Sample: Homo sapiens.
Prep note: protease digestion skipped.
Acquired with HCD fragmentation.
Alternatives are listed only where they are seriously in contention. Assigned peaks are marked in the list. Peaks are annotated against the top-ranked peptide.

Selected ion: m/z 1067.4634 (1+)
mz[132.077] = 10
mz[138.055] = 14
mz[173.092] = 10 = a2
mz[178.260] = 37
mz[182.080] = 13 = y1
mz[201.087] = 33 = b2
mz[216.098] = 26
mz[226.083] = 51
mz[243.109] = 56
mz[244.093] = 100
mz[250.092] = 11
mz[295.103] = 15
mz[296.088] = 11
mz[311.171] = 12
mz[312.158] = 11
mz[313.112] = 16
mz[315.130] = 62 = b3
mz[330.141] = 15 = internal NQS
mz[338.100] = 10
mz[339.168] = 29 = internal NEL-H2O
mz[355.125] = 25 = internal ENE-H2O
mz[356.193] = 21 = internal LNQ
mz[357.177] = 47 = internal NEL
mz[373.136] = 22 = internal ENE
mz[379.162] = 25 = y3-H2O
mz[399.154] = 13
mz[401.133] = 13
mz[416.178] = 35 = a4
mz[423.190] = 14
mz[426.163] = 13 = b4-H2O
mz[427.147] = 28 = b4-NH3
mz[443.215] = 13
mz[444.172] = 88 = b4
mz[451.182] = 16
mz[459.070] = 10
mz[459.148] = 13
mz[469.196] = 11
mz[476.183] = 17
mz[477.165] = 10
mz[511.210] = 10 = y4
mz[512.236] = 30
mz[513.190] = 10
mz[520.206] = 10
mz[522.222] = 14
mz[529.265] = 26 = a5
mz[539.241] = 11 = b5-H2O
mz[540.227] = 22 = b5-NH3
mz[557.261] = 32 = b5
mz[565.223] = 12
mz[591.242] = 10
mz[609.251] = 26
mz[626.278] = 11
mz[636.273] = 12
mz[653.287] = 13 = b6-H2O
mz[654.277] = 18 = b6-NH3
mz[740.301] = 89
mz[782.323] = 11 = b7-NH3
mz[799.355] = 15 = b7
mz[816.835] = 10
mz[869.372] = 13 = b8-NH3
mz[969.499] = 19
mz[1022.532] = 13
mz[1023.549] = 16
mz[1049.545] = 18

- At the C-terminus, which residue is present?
  Y, that is, tyrosine.

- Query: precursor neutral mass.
  A neutral mass of 1066.456 Da follows from (m/z − 1.00728) × 1.

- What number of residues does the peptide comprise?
  9 residues.

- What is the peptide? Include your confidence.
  {"AENELNQSY": "99%"}

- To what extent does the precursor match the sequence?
  Against the calculated m/z of 1067.4640, the error is -0.6 ppm.

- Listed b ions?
  b2, b3, b4, b5 and b7.

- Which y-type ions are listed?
  y1 and y4.